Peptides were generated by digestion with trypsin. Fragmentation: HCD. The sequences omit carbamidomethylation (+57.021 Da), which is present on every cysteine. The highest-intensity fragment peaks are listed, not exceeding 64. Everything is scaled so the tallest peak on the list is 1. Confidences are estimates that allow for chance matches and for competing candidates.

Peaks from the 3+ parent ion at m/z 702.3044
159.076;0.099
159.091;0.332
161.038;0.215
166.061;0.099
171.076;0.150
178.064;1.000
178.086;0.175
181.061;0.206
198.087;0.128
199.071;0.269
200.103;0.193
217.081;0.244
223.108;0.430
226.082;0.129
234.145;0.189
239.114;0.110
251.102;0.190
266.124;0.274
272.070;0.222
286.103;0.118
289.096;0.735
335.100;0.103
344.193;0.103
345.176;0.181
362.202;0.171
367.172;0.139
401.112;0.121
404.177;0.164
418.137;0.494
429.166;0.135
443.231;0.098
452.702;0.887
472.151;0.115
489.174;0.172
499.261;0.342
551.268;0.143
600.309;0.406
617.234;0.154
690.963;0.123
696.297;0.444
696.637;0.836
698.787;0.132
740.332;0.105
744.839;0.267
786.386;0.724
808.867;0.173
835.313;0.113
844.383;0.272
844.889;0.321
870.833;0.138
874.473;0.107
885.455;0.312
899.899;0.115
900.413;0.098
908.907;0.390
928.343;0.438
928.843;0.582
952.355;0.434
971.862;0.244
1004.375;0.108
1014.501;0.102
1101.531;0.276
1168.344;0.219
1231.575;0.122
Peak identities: y2 +SK = 234.145 | y3 +Q = 362.202 | y4 +H = 499.261 | y5 +T = 600.309 | y6 +W = 786.386 | y7 +V = 885.455 | y7^2+ = 443.231 | y8 +E = 1014.501 | y9 +S = 1101.531 | y9^2+ = 551.268 | y13^2+ = 744.839 | y14^2+ +Q = 808.867 | y15^2+ +A = 844.383 | y16^2+ +E = 908.907 | b2 +CQ = 289.096 | b3 +E = 418.137 | b4 +A = 489.174 | b5 +Q = 617.234 | b9 = 1004.375 | y3-H2O = 344.193 | y3-NH3 = 345.176 | y16-H2O^2+ = 899.899 | b2-NH3 = 272.070 | b3-NH3 = 401.112 | b4-NH3 = 472.151 | prec-H2O^3+ = 696.297 | int SE-H2O = 199.071 | int AQ = 200.103 | int SE = 217.081 | int TH = 239.114 | int HQ = 266.124 | int THQ = 367.172 | Imm-W = 159.091 | prec-H2O^3+ 13C = 696.637 | y15^2+ 13C = 844.889
Match: CQEAQNGSESEVWTHQSK
How sure: high
Modifications: only the fixed ones
Error: -0.1 ppm
Matched intensity: 57%
Backbone bonds with an ion: 12 of 17
Measured neutral mass: 2103.891 Da